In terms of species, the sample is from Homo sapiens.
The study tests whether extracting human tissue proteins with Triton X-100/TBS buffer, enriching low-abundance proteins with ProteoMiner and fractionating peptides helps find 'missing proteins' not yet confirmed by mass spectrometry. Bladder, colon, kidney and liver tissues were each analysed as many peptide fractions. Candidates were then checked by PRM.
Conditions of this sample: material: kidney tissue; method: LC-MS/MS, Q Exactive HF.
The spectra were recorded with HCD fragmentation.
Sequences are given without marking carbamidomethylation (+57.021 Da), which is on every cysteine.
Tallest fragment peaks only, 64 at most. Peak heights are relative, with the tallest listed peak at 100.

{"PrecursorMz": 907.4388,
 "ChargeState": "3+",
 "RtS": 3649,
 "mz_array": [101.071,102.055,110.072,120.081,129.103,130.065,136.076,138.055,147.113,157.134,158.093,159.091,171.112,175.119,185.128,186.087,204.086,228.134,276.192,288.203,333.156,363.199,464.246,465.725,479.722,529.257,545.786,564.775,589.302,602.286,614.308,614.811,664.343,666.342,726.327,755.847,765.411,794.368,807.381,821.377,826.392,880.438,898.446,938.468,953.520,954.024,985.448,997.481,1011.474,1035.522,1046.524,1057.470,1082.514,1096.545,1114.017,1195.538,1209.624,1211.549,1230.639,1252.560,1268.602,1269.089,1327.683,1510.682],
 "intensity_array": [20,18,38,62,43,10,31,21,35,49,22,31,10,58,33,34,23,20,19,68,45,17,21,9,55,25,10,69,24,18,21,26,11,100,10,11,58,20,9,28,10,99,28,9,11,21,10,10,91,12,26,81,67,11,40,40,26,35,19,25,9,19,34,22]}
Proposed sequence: ALSPNYDHVVLGGGQEAMDVTTTSTR picked at isotope +1 (probable, 90%)
Modified residues: none
Calculated monoisotopic mass: 2718.2919 Da
Explained intensity: 45%
From protein: Eukaryotic translation initiation factor 3 subunit I (EIF3I, Q13347)
Precursor neutral mass: 2719.295 Da (M+1 peak)
Order not shown by the fragments: A1-L2, S3-V9, G12-Q15, S24-T25
Peak annotations: Q immonium 101.071, E immonium 102.055, H immonium 110.072, Y immonium 136.076, a2 157.134, y1-NH3 158.093, int. LG 171.112, y1 175.119, b2 185.128, int. GQ 186.087, int. LGG 228.134, y3 363.199, y4 464.246, y6 666.342, y15 2+ 755.847, y7 765.411, y8 880.438, b9 997.481, y9 1011.474, y10 1082.514, b10 1096.545, b11 1209.624, y11 1211.549, y15 1510.682